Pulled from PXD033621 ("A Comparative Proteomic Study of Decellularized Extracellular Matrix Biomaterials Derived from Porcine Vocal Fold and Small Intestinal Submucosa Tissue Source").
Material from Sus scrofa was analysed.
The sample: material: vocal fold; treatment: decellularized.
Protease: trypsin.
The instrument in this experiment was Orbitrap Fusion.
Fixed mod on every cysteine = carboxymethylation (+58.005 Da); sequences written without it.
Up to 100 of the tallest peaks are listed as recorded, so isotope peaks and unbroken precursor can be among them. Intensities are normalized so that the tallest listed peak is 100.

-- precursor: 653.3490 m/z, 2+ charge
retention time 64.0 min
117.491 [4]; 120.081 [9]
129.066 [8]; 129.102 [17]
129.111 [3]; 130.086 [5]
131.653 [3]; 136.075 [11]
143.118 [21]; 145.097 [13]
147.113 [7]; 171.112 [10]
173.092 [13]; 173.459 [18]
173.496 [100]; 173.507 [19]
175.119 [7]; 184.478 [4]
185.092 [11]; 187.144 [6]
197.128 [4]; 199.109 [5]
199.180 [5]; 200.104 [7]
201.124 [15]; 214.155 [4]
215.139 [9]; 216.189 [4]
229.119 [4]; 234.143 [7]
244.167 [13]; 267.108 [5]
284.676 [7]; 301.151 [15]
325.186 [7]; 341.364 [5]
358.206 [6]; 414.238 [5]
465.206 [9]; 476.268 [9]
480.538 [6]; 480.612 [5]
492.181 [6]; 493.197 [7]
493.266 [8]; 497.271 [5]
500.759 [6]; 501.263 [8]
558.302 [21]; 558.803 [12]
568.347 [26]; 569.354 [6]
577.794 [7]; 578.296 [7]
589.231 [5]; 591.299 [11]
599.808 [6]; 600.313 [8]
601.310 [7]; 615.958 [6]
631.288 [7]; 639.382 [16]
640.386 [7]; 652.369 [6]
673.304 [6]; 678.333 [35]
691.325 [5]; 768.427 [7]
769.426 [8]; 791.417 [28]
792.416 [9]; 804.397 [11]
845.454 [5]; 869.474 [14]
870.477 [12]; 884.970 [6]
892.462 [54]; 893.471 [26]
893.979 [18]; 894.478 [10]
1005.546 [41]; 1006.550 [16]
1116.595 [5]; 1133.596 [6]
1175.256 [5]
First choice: TAQLTLSDLESK
Confidence: almost certain
Chemical formula: C55H96N14O22 | Share of listed intensity explained: 38% | Bonds covered: 9 of 11
Interpreted peaks: y1 = 147.11; y2 = 234.14; y4 = 476.27; y5 = 591.30; y6 = 678.33; y7 = 791.42; y8 = 892.46; y9 = 1005.55; y10 = 1133.60; b2 = 173.09; b3 = 301.15; b4 = 414.24; y1-H2O = 129.10; y1-NH3 = 130.09; y10-NH3 = 1116.60; y10-H2O 2+ = 558.30; b5-H2O = 497.27; a2 = 145.10; y10-H2O 2+ isotope = 558.80; y7 isotope = 792.42; y8 isotope = 893.47; y8 2nd isotope = 894.48; y9 isotope = 1006.55